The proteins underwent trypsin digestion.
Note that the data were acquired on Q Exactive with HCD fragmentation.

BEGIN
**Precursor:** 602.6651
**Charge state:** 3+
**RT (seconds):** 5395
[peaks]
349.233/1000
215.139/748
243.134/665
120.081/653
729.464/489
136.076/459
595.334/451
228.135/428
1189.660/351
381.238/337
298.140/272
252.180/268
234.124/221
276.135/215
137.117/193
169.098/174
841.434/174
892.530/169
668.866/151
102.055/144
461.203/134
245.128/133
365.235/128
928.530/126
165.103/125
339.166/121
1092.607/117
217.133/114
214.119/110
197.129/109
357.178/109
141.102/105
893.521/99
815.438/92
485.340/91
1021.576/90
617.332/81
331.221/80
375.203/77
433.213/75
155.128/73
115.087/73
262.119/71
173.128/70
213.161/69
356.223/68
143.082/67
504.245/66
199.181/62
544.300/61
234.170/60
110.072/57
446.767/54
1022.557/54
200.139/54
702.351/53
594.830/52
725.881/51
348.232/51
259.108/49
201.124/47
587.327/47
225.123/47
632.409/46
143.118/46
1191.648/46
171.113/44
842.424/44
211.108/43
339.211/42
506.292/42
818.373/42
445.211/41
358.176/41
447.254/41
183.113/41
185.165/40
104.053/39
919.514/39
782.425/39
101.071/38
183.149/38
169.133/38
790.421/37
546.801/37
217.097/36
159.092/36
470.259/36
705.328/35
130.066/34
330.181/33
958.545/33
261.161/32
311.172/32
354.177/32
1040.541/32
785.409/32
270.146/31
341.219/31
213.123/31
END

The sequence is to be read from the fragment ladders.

Neutral mass 1804.973 Da (precursor m/z 602.6651, 3+).

y series, C-terminal residue first, counted from water plus a proton (19.018):
y1 155.128: +136.110 = K(+8.01)
y2 252.180: +97.052 = P
y3 349.233: +97.053 = P
y4 485.340: +136.107 = K(+8.01)
y5 632.409: +147.069 = F
y6 729.464: +97.055 = P
y7 892.530: +163.066 = Y
y8 1021.576: +129.046 = E
y9 1092.607: +71.031 = A
y10 1189.660: +97.053 = P
MH+ - last y ion: 616.32 = a gap, left open

The b ions, taken from the N-terminus, build up from a proton (1.007):
b2 243.134: +242.127 = perhaps E + L/I, or K + N (order unknown)
b3 356.223: +113.089 = L/I
b4 470.259: +114.036 = N
b5 617.332: +147.073 = F
b7 785.409: +168.077 = perhaps A + P (order unknown)

These singly charged ions give only part of the sequence: [242.127]LNFPAEYPFK[Label:13C(6)15N(2)]PPK[Label:13C(6)15N(2)]. Any L could be I.

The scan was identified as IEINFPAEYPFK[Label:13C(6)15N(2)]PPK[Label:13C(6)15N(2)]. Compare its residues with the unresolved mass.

IE accounts for the 242.127 gap (calc. 242.127).
Peptide mass: 1804.973 Da (calculated).

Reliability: almost certain
Peak assignments:
mz,ion
102.06,immonium E
120.08,immonium F
136.08,immonium Y
137.12,y1-H2O
141.10,int PA-CO
155.13,y1
169.10,int PA
200.14,int IN-CO
215.14,a2
217.13,int FP-CO
225.12,b2-H2O
228.14,int IN
234.12,int NF-CO
234.17,y2-H2O
243.13,b2
245.13,int FP
252.18,y2
262.12,int NF
298.14,int PAE
331.22,y3-H2O
339.17,int EIN-H2O
349.23,y3
356.22,b3
357.18,int EIN
365.24,y6^2+
375.20,int INF
381.24,int PFK[Label:13C(6)15N(2)]
445.21,int FPAE
446.77,y7^2+
461.20,int PAEY
470.26,b4
485.34,y4
504.25,int EINF
544.30,int YPFK[Label:13C(6)15N(2)]
546.80,y9^2+
595.33,y10^2+
617.33,b5
632.41,y5
668.87,y11^2+
705.33,int PAEYPF
725.88,y12^2+
729.46,y6
782.43,y13^2+
785.41,b7
892.53,y7
1021.58,y8
1092.61,y9
1189.66,y10